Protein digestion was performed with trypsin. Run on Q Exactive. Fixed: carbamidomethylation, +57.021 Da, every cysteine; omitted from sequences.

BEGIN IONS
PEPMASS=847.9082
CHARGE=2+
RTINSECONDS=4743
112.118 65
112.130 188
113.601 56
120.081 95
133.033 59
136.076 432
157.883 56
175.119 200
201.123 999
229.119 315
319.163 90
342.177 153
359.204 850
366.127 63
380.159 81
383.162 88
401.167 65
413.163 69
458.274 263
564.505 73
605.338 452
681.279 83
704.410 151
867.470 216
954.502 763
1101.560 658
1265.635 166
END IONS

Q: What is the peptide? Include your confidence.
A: DLSDYFSYVFVPSR
Match confidence: firm, 99%
Alternative assignments: none in contention

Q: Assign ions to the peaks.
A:
120.081: F immonium
136.076: Y immonium
175.119: y1
201.123: a2
229.119: b2
342.177: y3-NH3
359.204: y3
366.127: internal SDY
413.163: b4-H2O
458.274: y4
605.338: y5
704.410: y6
867.470: y7
954.502: y8
1101.560: y9